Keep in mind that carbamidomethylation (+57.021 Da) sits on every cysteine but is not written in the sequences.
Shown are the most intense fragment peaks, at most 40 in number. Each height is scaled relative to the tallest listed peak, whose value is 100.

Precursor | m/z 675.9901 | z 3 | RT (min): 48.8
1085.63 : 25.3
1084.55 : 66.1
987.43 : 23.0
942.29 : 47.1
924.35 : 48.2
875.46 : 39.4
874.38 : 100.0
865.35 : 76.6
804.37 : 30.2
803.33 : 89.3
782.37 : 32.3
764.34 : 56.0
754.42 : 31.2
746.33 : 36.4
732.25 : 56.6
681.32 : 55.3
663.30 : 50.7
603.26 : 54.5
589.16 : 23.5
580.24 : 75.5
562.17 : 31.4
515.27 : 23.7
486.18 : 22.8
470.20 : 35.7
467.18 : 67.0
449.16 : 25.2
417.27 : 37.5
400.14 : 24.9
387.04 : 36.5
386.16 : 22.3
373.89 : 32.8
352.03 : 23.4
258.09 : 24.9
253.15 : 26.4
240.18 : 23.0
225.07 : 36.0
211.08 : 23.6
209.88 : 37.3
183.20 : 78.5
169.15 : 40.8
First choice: DHVDLTTCPLAAEAQQEK
Probability correct: 99%
Mods: only the fixed ones
Formula: C84H136N24O32S
Monoisotopic mass: 2024.9473 Da
Mass error: +0.6 ppm
Matched intensity: 65%
Cleavages seen: 12 of 17
Peptide ends: one end was not made by the enzyme
Order not shown by the fragments: D1-H2, A14-K18
Assignments: y(5) = 603.26 | y(6) = 732.25 | y(7) = 803.33 | y(8) = 874.38 | y(9) = 987.43 | y(10) = 1084.55 | b(2) = 253.15 | b(3) = 352.03 | b(4) = 467.18 | b(5) = 580.24 | b(6) = 681.32 | b(7) = 782.37 | b(8) = 942.29 | y(2)-H2O = 258.09 | y(3)-H2O = 386.16 | y(4)-NH3 = 515.27 | b(4)-H2O = 449.16 | b(6)-H2O = 663.30 | b(7)-H2O = 764.34 | b(8)-H2O = 924.35 | a(2) = 225.07 | y(7)+i = 804.37 | y(8)+i = 875.46 | y(10)+i = 1085.63

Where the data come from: Digestion was done with trypsin. Fragmentation by HCD. MS2 resolution: low (0.5 m/z tolerance).